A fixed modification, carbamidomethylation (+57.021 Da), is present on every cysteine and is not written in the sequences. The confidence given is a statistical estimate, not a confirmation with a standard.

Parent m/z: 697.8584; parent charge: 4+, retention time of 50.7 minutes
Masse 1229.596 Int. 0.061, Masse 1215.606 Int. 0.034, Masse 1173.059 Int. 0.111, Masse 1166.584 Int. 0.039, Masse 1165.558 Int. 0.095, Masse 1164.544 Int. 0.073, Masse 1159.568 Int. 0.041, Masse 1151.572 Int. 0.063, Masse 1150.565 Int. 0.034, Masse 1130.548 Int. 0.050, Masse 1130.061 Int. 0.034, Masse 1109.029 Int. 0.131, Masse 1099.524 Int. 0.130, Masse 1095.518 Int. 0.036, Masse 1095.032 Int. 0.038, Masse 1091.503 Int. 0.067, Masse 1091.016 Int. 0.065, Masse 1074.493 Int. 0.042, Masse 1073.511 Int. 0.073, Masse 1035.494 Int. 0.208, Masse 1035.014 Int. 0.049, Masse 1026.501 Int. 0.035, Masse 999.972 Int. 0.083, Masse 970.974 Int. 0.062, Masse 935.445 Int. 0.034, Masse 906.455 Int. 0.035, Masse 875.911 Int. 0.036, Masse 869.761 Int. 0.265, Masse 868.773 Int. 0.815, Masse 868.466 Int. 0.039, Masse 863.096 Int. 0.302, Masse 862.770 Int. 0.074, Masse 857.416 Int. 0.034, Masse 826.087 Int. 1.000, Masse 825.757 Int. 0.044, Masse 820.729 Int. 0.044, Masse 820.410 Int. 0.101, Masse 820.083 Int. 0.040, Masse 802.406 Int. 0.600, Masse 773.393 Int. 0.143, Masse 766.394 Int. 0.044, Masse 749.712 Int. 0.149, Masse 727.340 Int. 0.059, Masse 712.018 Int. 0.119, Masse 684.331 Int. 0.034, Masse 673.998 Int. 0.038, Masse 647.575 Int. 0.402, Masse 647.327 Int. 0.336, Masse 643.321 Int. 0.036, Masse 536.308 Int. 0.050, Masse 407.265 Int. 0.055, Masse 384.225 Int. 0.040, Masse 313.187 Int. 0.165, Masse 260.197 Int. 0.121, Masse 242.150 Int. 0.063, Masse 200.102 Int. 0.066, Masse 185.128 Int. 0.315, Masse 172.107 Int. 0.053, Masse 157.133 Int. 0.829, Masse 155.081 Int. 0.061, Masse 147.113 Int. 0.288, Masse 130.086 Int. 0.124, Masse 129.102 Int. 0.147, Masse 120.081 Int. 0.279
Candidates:
1. ALQASALNAWRGQRDNAGAATEEFIK, almost certain
Chemical formula: C120H190N38O39; Theoretical neutral mass: 2787.4052 Da; Precursor error: -0.3 ppm; Intensity explained: 63%; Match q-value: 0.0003; Precursor neutral mass: 2787.404 Da
Assigned peaks: immonium F 120.081 | y1-18 129.102 | y1-17 130.086 | y1 147.113 | a2 157.133 | int. QA-28 172.107 | b2 185.128 | int. QA 200.102 | int. LQ 242.150 | y2 260.197 | b3 313.187 | b4 384.225 | y3 407.265 | y4 536.308 | y18^3 673.998 | y19^3 712.018 | y20^3 749.712 | y6 766.394 | y21^3 773.393 | y22^3 802.406 | y7-17 820.410 | y23^3 826.087 | y24^3 868.773 | y25^3 906.455 | y11 1150.565 | y21^2 1159.568 | y23-18^2 1229.596

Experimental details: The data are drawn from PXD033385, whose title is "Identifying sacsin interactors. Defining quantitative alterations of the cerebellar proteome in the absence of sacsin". The study covers Homo sapiens and Mus musculus. Digestion was done with trypsin. Peptide fragmentation: HCD.